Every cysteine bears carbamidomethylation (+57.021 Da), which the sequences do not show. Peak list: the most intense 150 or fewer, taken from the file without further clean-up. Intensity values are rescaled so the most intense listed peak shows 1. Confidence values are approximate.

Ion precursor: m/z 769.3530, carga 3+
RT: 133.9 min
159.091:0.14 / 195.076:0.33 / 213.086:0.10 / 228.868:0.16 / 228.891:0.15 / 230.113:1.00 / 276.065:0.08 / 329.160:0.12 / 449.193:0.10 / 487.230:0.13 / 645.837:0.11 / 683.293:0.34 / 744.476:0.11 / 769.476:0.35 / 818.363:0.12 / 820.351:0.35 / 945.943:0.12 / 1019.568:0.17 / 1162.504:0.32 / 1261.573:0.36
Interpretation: TQWAALCDVVDQVHSFCGGR
Reliability: 90%
PTMs: only the fixed ones | Error: +0.2 ppm | Intensity explained: 65% | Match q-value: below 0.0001 | Organism: Caenorhabditis elegans | Measured neutral mass: 2305.037 Da | Order not fixed by the main ion series: T1-Q2, W3-A4, A5-V9, D11-V13, S15-F16, C17-R20
Peak assignments: 159.091 Imm-W; 213.086 b2-NH3; 230.113 b2; 276.065 internal-CD; 329.160 internal-WAA; 449.193 y4; 487.230 b4; 683.293 y6; 820.351 y7; 1162.504 y10; 1261.573 y11

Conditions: This one is from Caenorhabditis elegans. Protease for the digest: trypsin. Setup: Q Exactive HF, HCD.